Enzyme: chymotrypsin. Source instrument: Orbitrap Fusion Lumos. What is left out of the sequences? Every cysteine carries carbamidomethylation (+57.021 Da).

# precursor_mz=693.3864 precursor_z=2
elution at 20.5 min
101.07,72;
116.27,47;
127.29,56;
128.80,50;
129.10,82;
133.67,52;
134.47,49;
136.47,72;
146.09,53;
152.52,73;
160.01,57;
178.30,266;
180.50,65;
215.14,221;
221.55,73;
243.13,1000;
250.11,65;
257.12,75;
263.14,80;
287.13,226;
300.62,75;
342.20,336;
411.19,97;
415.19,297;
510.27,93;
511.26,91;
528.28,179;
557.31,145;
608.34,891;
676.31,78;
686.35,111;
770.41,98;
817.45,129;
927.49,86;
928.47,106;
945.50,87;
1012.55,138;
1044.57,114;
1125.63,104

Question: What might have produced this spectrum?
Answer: LEVVQSGGKNIEL 0.99

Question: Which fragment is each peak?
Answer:
| m/z | ion |
|---|---|
| 101.07 | imm. Q |
| 215.14 | a_2 |
| 243.13 | b_2 |
| 342.20 | b_3 |
| 770.41 | b_8 |
| 817.45 | y_8 |
| 927.49 | y_9-H2O |
| 928.47 | y_9-NH3 |
| 945.50 | y_9 |
| 1012.55 | b_10 |
| 1044.57 | y_10 |
| 1125.63 | b_11 |

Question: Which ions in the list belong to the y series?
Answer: y8, y9 and y10.